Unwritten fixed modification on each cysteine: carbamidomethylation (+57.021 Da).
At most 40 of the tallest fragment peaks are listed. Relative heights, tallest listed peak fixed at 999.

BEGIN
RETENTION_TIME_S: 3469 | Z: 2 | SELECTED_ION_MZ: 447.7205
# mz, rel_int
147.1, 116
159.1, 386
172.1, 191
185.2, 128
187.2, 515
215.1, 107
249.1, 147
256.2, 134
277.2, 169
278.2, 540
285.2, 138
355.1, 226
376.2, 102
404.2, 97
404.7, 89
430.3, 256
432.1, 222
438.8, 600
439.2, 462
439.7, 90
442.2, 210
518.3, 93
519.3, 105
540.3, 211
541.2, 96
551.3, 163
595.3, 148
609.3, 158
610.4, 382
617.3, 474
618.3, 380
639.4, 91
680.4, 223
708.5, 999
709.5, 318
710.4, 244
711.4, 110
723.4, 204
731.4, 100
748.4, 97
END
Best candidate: SPAVFDMK (99%)
Modified residues: none; Formula: C40H63N9O12S; Calculated mass: 893.4317 Da; Backbone bonds with an ion: 5 of 7; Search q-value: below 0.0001; Protein match: glutamate--tRNA ligase (AB1Y20_009695, A0AB34K5V5); Species: Prymnesium parvum; Observed mass: 893.426 Da
Labelled peaks:
  147.1 y1
  185.2 b2
  256.2 b3
  278.2 y2
  438.8 precursor-H2O^2
  540.3 y4
  541.2 y4 13C
  617.3 b6
  639.4 y5
  710.4 y6
  711.4 y6 13C
  748.4 b7

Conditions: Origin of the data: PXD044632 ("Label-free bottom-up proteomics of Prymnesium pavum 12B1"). Species sampled: Prymnesium parvum. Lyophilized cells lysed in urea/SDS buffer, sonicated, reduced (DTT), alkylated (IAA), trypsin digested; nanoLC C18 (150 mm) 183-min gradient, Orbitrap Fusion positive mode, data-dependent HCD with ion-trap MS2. Recorded for this sample: strain: 12B1; material: lyophilized cell pellet; extract: tryptic peptides (urea/SDS lysate). The proteins underwent trypsin digestion. Data were collected with CID fragmentation on Orbitrap Fusion. The fragment scans are low resolution (about ±0.5 m/z).